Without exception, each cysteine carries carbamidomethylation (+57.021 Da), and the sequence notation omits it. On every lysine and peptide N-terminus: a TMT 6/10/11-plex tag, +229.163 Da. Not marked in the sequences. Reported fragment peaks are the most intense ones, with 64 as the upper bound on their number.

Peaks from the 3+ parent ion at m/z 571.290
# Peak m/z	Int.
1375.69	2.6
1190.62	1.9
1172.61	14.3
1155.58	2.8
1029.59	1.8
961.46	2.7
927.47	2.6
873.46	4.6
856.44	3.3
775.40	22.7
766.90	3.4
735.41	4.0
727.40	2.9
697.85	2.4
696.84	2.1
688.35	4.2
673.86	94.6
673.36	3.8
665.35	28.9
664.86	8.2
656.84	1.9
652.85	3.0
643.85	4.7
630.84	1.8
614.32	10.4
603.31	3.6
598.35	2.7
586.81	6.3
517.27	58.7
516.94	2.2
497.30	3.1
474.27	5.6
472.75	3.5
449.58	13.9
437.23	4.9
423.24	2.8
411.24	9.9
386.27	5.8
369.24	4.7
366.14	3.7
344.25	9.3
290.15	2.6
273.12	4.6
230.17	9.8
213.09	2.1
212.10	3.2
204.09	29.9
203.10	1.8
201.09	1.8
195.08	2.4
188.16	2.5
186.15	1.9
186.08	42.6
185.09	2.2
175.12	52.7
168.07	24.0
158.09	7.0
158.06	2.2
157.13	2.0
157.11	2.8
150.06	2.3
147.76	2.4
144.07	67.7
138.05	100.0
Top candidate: RQT(+365.13)EEAIDR
Probability correct: 90%
Mods: O-linked sugar of composition HexNAc1Hex1 on T3; Molecular formula: C66[13C]4H119N18[15N]O30; Share of listed intensity explained: 81%; From protein: Dermatan-sulfate epimerase (DSE, Q9UL01); Location: 784-792; Residues the ladder does not order: Q2-E4
Fragment annotation:
- ox HexNAc fragment, 138.05
- ox HexNAc fragment, 144.07
- y1-H2O, 157.11
- y1-NH3, 158.09
- ox HexNAc-2H2O, 168.07
- y1, 175.12
- ox HexNAc-H2O, 186.08
- EA internal, 201.09
- ox HexNAc, 204.09
- tag ion, 230.17
- y2-NH3, 273.12
- y2, 290.15
- ox HexHexNAc, 366.14
- b1, 386.27
- b5 2+, 437.23
- Y0 3+, 449.58
- b6 2+, 472.75
- y4, 474.27
- b2-NH3, 497.30
- Y1 3+, 517.27
- b8 2+, 586.81
- b3-NH3, 598.35
- y5, 603.31
- Y0 2+, 673.86
- b4-NH3, 727.40
- Y1 2+, 775.40
- b5-NH3, 856.44
- b5, 873.46
- b6-NH3, 927.47
- y8, 961.46
- b8-NH3, 1155.58
- b8, 1172.61

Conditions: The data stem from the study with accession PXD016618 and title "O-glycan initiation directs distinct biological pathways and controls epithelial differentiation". The sample material stems from Homo sapiens. Recorded for this sample: run type: fraction series; strain: HaCaT; material: keratinocyte cell line; extract: Jacalin lectin enriched desialylated O-glycopeptides; method: TMT10plex, Orbitrap Fusion, HCD/ETD; mixed conditions: wild type, GALNT1 knockout, GALNT2 knockout, GALNT3 knockout (three clones each); fraction: high pH wash. Proteins were cut into peptides with trypsin.